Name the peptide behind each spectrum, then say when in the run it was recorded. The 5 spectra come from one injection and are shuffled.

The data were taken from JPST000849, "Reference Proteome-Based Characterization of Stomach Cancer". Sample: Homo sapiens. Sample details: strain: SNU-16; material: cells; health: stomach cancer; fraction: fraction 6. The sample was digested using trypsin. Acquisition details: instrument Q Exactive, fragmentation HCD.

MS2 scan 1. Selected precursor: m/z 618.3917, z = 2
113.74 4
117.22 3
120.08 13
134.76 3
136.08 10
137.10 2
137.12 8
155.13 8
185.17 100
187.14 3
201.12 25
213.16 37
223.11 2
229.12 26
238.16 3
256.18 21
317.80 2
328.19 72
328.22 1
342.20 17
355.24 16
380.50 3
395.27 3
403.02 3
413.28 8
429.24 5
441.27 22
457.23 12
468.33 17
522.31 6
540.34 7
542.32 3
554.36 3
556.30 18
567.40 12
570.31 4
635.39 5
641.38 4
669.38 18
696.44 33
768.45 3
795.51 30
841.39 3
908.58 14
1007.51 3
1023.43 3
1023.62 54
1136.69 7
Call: VLDLVEVLVTK[Label:13C(6)15N(2)] (prob. 0.99)
Fragment annotation:
113.74 4 unassigned
117.22 3 unassigned
120.08 13 unassigned
134.76 3 unassigned
136.08 10 unassigned
137.10 2 unassigned
137.12 8 y1-H2O
155.13 8 y1
185.17 100 a2
187.14 3 unassigned
201.12 25 int VT
213.16 37 b2
223.11 2 unassigned
229.12 26 int LD
238.16 3 y2-H2O
256.18 21 y2
317.80 2 unassigned
328.19 72 b3
328.22 1 unassigned
342.20 17 int LDL
355.24 16 y3
380.50 3 unassigned
395.27 3 unassigned
403.02 3 unassigned
413.28 8 a4
429.24 5 unassigned
441.27 22 b4
457.23 12 int DLVE
468.33 17 y4
522.31 6 unassigned
540.34 7 b5
542.32 3 unassigned
554.36 3 unassigned
556.30 18 unassigned
567.40 12 y5
570.31 4 unassigned
635.39 5 unassigned
641.38 4 unassigned
669.38 18 b6
696.44 33 y6
768.45 3 b7
795.51 30 y7
841.39 3 unassigned
908.58 14 y8
1007.51 3 unassigned
1023.43 3 unassigned
1023.62 54 y9
1136.69 7 unassigned
tR = 94.2 min

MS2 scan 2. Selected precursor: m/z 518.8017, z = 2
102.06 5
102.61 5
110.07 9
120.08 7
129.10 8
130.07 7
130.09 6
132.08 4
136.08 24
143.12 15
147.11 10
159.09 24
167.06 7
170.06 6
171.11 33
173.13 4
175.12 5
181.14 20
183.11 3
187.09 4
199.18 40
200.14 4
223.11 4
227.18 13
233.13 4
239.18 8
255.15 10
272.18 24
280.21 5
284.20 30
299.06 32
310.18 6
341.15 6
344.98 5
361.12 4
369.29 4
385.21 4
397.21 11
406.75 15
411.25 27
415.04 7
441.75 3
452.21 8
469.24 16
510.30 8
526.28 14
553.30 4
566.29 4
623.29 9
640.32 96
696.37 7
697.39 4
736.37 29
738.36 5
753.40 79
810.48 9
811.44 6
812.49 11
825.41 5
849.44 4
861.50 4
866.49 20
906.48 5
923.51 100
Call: IGLINDMVR[Label:13C(6)] (prob. 0.99)
Fragment annotation:
102.06 5 unassigned
102.61 5 unassigned
110.07 9 unassigned
120.08 7 unassigned
129.10 8 unassigned
130.07 7 unassigned
130.09 6 unassigned
132.08 4 unassigned
136.08 24 unassigned
143.12 15 a2
147.11 10 unassigned
159.09 24 unassigned
167.06 7 unassigned
170.06 6 unassigned
171.11 33 b2
173.13 4 unassigned
175.12 5 unassigned
181.14 20 y1
183.11 3 unassigned
187.09 4 unassigned
199.18 40 int LI-CO
200.14 4 unassigned
223.11 4 unassigned
227.18 13 int LI
233.13 4 unassigned
239.18 8 unassigned
255.15 10 unassigned
272.18 24 unassigned
280.21 5 y2
284.20 30 b3
299.06 32 unassigned
310.18 6 unassigned
341.15 6 unassigned
344.98 5 unassigned
361.12 4 int NDM
369.29 4 unassigned
385.21 4 unassigned
397.21 11 unassigned
406.75 15 unassigned
411.25 27 y3
415.04 7 unassigned
441.75 3 unassigned
452.21 8 unassigned
469.24 16 unassigned
510.30 8 unassigned
526.28 14 y4
553.30 4 unassigned
566.29 4 unassigned
623.29 9 y5-NH3
640.32 96 y5
696.37 7 unassigned
697.39 4 unassigned
736.37 29 unassigned
738.36 5 unassigned
753.40 79 y6
810.48 9 unassigned
811.44 6 unassigned
812.49 11 unassigned
825.41 5 unassigned
849.44 4 unassigned
861.50 4 unassigned
866.49 20 y7
906.48 5 y8-NH3
923.51 100 y8
tR = 70.2 min

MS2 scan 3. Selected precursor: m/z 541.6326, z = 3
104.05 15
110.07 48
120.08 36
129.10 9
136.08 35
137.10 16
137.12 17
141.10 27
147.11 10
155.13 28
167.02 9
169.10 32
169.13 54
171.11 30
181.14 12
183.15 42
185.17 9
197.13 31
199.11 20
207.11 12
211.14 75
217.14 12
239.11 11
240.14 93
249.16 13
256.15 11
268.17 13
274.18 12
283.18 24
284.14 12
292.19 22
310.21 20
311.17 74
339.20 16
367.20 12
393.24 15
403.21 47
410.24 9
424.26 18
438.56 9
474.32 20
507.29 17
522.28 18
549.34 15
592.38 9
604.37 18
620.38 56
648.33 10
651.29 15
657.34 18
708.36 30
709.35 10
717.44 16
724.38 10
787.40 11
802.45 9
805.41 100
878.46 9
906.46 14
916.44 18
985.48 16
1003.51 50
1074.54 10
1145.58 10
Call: LPVPAAAPTPWETHK[Label:13C(6)15N(2)] (prob. 0.99)
Fragment annotation:
104.05 15 unassigned
110.07 48 immonium H
120.08 36 unassigned
129.10 9 unassigned
136.08 35 unassigned
137.10 16 unassigned
137.12 17 y1-H2O
141.10 27 int PA-CO
147.11 10 unassigned
155.13 28 y1
167.02 9 unassigned
169.10 32 int PA
169.13 54 int PV-CO
171.11 30 int PT-CO
181.14 12 unassigned
183.15 42 a2
185.17 9 unassigned
197.13 31 int PV
199.11 20 int PT
207.11 12 unassigned
211.14 75 b2
217.14 12 unassigned
239.11 11 int TH
240.14 93 int PAA
249.16 13 unassigned
256.15 11 int PW-CO
268.17 13 unassigned
274.18 12 y2-H2O
283.18 24 unassigned
284.14 12 int PW
292.19 22 y2
310.21 20 b3
311.17 74 int PAAA
339.20 16 int VPAA
367.20 12 int APTP
393.24 15 y3
403.21 47 y6^2+
410.24 9 unassigned
424.26 18 unassigned
438.56 9 y12^3+
474.32 20 unassigned
507.29 17 int PVPAAA
522.28 18 y4
549.34 15 b6
592.38 9 a7
604.37 18 unassigned
620.38 56 b7
648.33 10 y12-H2O^2+
651.29 15 int PWETH
657.34 18 y12^2+
708.36 30 y5
709.35 10 unassigned
717.44 16 b8
724.38 10 unassigned
787.40 11 y6-H2O
802.45 9 unassigned
805.41 100 y6
878.46 9 unassigned
906.46 14 y7
916.44 18 unassigned
985.48 16 y8-H2O
1003.51 50 y8
1074.54 10 y9
1145.58 10 y10
tR = 67.5 min

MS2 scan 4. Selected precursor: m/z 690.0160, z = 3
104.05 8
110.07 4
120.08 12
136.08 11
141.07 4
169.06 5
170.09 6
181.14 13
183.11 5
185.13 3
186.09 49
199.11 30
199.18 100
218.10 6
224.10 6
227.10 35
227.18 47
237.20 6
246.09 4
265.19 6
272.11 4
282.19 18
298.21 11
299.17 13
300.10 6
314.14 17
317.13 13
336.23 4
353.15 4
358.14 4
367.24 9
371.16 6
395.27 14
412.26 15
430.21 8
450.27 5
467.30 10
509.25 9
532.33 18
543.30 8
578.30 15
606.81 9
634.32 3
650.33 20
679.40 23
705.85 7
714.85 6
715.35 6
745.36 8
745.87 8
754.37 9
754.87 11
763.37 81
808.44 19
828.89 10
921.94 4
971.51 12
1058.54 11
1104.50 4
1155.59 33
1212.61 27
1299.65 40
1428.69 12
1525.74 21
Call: LIANMPESGPSYEFHLTR[Label:13C(6)] (prob. 0.99)
Fragment annotation:
104.05 8 immonium M
110.07 4 immonium H
120.08 12 immonium F
136.08 11 immonium Y
141.07 4 unassigned
169.06 5 unassigned
170.09 6 unassigned
181.14 13 y1
183.11 5 unassigned
185.13 3 int IA
186.09 49 int AN
199.11 30 int PE-CO
199.18 100 a2
218.10 6 int NM-CO
224.10 6 unassigned
227.10 35 int PE
227.18 47 b2
237.20 6 unassigned
246.09 4 int NM
265.19 6 unassigned
272.11 4 unassigned
282.19 18 y2
298.21 11 b3
299.17 13 int IAN
300.10 6 unassigned
314.14 17 int PES
317.13 13 int ANM
336.23 4 unassigned
353.15 4 unassigned
358.14 4 int MPE
367.24 9 unassigned
371.16 6 int PESG
395.27 14 y3
412.26 15 b4
430.21 8 int IANM
450.27 5 unassigned
467.30 10 unassigned
509.25 9 unassigned
532.33 18 y4
543.30 8 b5
578.30 15 y9^2+
606.81 9 y10^2+
634.32 3 unassigned
650.33 20 y11^2+
679.40 23 y5
705.85 7 y12-H2O^2+
714.85 6 y12^2+
715.35 6 y12^2+ 13C
745.36 8 unassigned
745.87 8 unassigned
754.37 9 y13-H2O^2+
754.87 11 y13-NH3^2+
763.37 81 y13^2+
808.44 19 y6
828.89 10 y14^2+
921.94 4 unassigned
971.51 12 y7
1058.54 11 y8
1104.50 4 unassigned
1155.59 33 y9
1212.61 27 y10
1299.65 40 y11
1428.69 12 y12
1525.74 21 y13
tR = 83.5 min

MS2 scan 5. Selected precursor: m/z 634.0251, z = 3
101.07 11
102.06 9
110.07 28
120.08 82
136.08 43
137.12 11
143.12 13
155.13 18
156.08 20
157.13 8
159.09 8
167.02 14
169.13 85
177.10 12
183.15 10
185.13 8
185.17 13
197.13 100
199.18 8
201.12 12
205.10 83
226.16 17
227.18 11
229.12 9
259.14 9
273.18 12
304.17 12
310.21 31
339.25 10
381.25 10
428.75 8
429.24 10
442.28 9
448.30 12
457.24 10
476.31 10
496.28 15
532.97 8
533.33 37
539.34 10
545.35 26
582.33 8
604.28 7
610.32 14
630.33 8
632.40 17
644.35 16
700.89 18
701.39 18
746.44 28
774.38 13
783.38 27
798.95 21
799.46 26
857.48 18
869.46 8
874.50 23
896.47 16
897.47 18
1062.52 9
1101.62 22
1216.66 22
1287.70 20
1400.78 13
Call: FGVPVIADGGIQNVGHIAK[Label:13C(6)15N(2)] (prob. 0.99)
Fragment annotation:
101.07 11 immonium Q
102.06 9 unassigned
110.07 28 immonium H
120.08 82 immonium F
136.08 43 unassigned
137.12 11 y1-H2O
143.12 13 unassigned
155.13 18 y1
156.08 20 unassigned
157.13 8 int IA-CO
159.09 8 unassigned
167.02 14 unassigned
169.13 85 int VP-CO
177.10 12 a2
183.15 10 unassigned
185.13 8 int IA
185.17 13 unassigned
197.13 100 int VP
199.18 8 unassigned
201.12 12 unassigned
205.10 83 b2
226.16 17 y2
227.18 11 unassigned
229.12 9 unassigned
259.14 9 unassigned
273.18 12 unassigned
304.17 12 b3
310.21 31 int PVI
339.25 10 y3
381.25 10 int PVIA
428.75 8 unassigned
429.24 10 y8-NH3^2+
442.28 9 unassigned
448.30 12 unassigned
457.24 10 unassigned
476.31 10 y4
496.28 15 int PVIAD
532.97 8 unassigned
533.33 37 y5
539.34 10 unassigned
545.35 26 unassigned
582.33 8 unassigned
604.28 7 unassigned
610.32 14 unassigned
630.33 8 unassigned
632.40 17 y6
644.35 16 y13^2+
700.89 18 y14^2+
701.39 18 y14^2+ 13C
746.44 28 y7
774.38 13 unassigned
783.38 27 unassigned
798.95 21 y16^2+
799.46 26 y16^2+ 13C
857.48 18 y8-NH3
869.46 8 unassigned
874.50 23 y8
896.47 16 unassigned
897.47 18 unassigned
1062.52 9 unassigned
1101.62 22 y11
1216.66 22 y12
1287.70 20 y13
1400.78 13 y14
tR = 86.6 min